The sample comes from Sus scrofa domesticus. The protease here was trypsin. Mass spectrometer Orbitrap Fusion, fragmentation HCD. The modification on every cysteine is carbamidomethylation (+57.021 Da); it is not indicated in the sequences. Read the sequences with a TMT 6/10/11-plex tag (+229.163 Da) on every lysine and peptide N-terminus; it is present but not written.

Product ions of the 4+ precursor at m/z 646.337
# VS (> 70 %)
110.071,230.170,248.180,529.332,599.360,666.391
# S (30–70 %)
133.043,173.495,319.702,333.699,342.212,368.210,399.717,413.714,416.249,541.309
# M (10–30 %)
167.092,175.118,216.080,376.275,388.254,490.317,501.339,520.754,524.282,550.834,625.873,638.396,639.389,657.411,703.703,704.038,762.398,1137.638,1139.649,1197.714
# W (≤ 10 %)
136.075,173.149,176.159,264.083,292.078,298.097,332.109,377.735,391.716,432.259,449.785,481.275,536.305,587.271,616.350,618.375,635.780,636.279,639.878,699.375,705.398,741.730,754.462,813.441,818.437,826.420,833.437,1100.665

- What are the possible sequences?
  WLHCMTDDPPTTKPPTAR, 0.99

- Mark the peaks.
  b(2)	529.33
y(9)++	599.36
H immonium	110.07
cleaved tag	230.17
b(3)	666.39
y(5)	541.31
b(1)	416.25
b(3)++	333.70
b(4)++	413.71
C(cam) immonium	133.04
y(1)	175.12
y(5)-NH3	524.28
a(3)	638.40
y(8)++	550.83
a(2)	501.34
b(6)-H2O++	520.75
a(1)	388.25
y(9)	1197.71
internal-PTTK	657.41
internal-HC	298.10
internal-PPTTK	754.46
internal-CM-CO	264.08
b(8)-H2O++ M+1	636.28
b(4)	826.42
y(8)	1100.67
b(8)-H2O++	635.78
internal-CM	292.08
internal-TDD	332.11
y(13)++	813.44
y(6)++	449.79
y(11)++	705.40
b(7)++	587.27
y(10)+++	432.26

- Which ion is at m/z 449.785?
  What appears at m/z 449.785 is y(6)++, namely the last 6 residues (KPPTAR), charge 2+.

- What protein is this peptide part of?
  NADH dehydrogenase [ubiquinone] 1 alpha subcomplex subunit 12 (A0A481D198), residues 89 to 106 (not unique: other genes encoding it, 1).

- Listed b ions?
  b1, b2, b3, b4 and b7.